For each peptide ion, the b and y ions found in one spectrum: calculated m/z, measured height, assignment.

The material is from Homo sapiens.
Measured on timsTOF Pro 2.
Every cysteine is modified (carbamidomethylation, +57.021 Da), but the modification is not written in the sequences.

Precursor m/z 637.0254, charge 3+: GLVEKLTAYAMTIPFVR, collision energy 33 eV
259.66 15 y4²⁺
421.26 34 y3
518.31 100 y4
527.32 38 b5
631.39 31 y5
640.40 68 b6
732.44 73 y6
812.49 69 b8
863.48 39 y7
926.52 31 y16²⁺
934.52 32 y8
975.55 15 b9
1046.59 20 b10
1097.58 14 y9
1168.62 32 y10
1269.67 28 y11
1278.68 34 b12

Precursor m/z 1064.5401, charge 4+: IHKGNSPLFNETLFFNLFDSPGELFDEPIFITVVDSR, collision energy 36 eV
262.15 62 y2
338.68 40 y6²⁺
377.18 18 y3
379.25 37 b3
468.76 47 y8²⁺
476.25 40 y4
550.31 17 b5
554.80 34 b10²⁺
573.83 85 y10²⁺
575.31 52 y5
637.34 23 b6
638.35 18 y11²⁺
669.84 18 b12²⁺
676.36 100 y6
695.86 42 y12²⁺
769.40 20 y13²⁺
789.45 41 y7
799.92 8 b14²⁺
873.45 18 b15²⁺
936.51 51 y8
967.50 33 y17²⁺
994.55 8 b9
1011.01 56 y18²⁺
1049.60 60 y9
1060.55 23 b18²⁺
1118.07 32 b19²⁺
1146.65 47 y10
1161.58 40 b20²⁺
1255.63 50 y22²⁺
1275.69 23 y11
1303.14 17 b23²⁺
1359.68 40 b24²⁺
1390.72 9 y12
1433.22 8 b25²⁺
1451.76 18 b13
1490.73 8 b26²⁺
1537.79 20 y13
1555.25 30 b27²⁺

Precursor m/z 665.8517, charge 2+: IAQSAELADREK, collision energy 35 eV
313.19 10 b3
400.22 39 b4
432.26 34 y3
547.28 40 y4
600.30 23 b6
618.32 25 y5
731.40 23 y6
860.45 100 y7
931.48 25 y8
1018.52 12 y9
1146.57 31 y10
1217.61 23 y11

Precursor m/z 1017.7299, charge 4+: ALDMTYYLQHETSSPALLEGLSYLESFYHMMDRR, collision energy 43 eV
300.16 72 b3
331.22 29 y2
431.20 47 b4
532.24 62 b5
578.26 16 y8²⁺
695.31 15 b6
733.83 68 b12²⁺
742.84 31 y11²⁺
824.37 29 y12²⁺
845.39 71 y6
858.37 79 b7
867.89 76 y13²⁺
869.39 29 b15²⁺
904.91 16 b16²⁺
924.43 59 y14²⁺
952.94 100 y15²⁺
961.45 82 b17²⁺
971.45 16 b8
1017.46 85 y16²⁺
1018.00 19 b18²⁺
1074.01 93 y17²⁺
1099.51 62 b9
1130.55 15 y18²⁺
1166.07 41 y19²⁺
1167.57 32 b21²⁺
1214.59 15 y20²⁺
1258.11 93 y21²⁺
1301.63 35 y22²⁺
1352.15 19 y23²⁺
1485.20 66 y25²⁺
1549.23 32 y26²⁺
1553.69 29 b13
1687.30 15 y28²⁺

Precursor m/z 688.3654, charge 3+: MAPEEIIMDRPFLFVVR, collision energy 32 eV
203.08 10 b2
429.18 51 b4
517.32 100 y8²⁺
633.41 27 y5
640.35 36 y10²⁺
696.89 53 y11²⁺
753.44 46 y12²⁺
817.96 24 y13²⁺
877.53 27 y7
882.48 30 y14²⁺
931.01 72 y15²⁺
966.52 57 y16²⁺
1033.63 53 y8

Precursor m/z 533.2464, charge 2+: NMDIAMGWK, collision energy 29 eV
246.09 100 b2
333.19 27 y2
361.12 77 b3
390.21 82 y3
474.20 59 b4
521.25 67 y4
592.29 100 y5
705.38 77 y6
820.40 60 y7
951.44 67 y8

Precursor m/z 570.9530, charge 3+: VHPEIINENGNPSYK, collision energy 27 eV
463.23 70 b4
494.26 100 y4
576.31 76 b5
608.30 53 y5
609.30 14 b11²⁺
665.33 33 y6
689.40 16 b6
779.37 51 y7
803.44 47 b7
908.41 48 y8
1022.45 72 y9

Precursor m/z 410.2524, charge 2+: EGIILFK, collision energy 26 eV
294.18 100 y2
407.27 95 y3
520.35 68 y4
633.43 8 y5
690.45 27 y6